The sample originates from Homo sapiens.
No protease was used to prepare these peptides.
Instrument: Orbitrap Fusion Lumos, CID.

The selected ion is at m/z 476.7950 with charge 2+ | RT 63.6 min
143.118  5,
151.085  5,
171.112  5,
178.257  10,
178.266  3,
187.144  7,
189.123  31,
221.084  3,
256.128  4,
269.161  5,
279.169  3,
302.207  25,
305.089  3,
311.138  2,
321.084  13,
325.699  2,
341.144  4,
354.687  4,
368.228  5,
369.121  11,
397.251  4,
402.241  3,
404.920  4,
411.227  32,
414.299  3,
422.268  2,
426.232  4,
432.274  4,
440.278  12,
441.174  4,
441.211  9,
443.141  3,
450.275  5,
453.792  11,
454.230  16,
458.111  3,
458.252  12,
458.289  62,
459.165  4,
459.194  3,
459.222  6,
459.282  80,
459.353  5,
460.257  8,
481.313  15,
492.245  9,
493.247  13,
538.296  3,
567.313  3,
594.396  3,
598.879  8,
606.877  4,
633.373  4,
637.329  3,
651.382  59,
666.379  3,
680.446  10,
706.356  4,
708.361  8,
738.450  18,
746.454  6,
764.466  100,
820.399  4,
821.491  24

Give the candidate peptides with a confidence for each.
TISHVIIGL
Posterior probability: 90%

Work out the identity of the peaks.
y2-H2O+ at 171.112; a2+ at 187.144; y2+ at 189.123; y3+ at 302.207; b8-H2O++ at 402.241; b5+ at 538.296; b6-H2O+ at 633.373; b6+ at 651.382; y7+ at 738.450; b7-H2O+ at 746.454; b7+ at 764.466; b8+ at 821.491